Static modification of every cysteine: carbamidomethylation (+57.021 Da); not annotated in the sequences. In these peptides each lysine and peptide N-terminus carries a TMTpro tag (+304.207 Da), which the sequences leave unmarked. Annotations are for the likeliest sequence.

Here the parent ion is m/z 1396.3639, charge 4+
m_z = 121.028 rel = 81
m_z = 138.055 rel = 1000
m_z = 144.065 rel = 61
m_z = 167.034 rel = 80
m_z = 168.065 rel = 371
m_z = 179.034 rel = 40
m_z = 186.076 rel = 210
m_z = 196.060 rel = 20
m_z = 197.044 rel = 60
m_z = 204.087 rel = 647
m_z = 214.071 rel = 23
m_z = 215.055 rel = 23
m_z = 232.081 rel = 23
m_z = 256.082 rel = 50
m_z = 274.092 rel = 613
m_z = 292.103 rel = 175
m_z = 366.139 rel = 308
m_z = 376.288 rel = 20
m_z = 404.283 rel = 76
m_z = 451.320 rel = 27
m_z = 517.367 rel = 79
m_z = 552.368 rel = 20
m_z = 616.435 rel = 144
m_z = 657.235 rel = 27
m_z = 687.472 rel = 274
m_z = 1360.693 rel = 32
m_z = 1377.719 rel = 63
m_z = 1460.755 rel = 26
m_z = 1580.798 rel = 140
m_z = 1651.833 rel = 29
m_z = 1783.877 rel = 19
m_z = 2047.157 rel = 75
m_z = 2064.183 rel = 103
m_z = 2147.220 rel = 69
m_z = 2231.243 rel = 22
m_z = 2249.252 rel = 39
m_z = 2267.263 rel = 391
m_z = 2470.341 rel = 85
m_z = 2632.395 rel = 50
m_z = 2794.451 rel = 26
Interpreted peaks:
- oxonium HexNAc fragment, 138.055
- oxonium HexNAc fragment, 144.065
- oxonium HexNAc-2H2O, 168.065
- oxonium HexNAc-H2O, 186.076
- oxonium HexNAc, 204.087
- oxonium NeuAc-H2O, 274.092
- oxonium NeuAc, 292.103
- oxonium HexHexNAc, 366.139
- a1, 376.288
- b1, 404.283
- y1, 451.320
- b2, 517.367
- y2, 552.368
- b3, 616.435
- oxonium HexHexNAcNeuAc, 657.235
- b4, 687.472
- y10-NH3, 1360.693
- y10, 1377.719
- Y0, 2064.183
- Y1, 2267.263
- Y2, 2470.341
- Y3, 2632.395
- Y4, 2794.451
Rank 1: VLVAPPSEEANTTK, glycosylated (about 3518 Da of glycan, composition uncertain)
Chance of being right: 90%
Also possible: -
Precursor neutral mass: 5581.426 Da

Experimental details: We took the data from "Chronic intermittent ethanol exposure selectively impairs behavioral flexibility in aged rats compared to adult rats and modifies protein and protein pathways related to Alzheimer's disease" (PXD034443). Species sampled: Rattus norvegicus. Sample conditions: material: hippocampus; time: young adult (8 weeks old at start); tmt mix: ethanol gavage and water gavage rats; fraction: 20. The peptides come from proteins digested with trypsin. The experiment used Q Exactive HF as its mass spectrometer.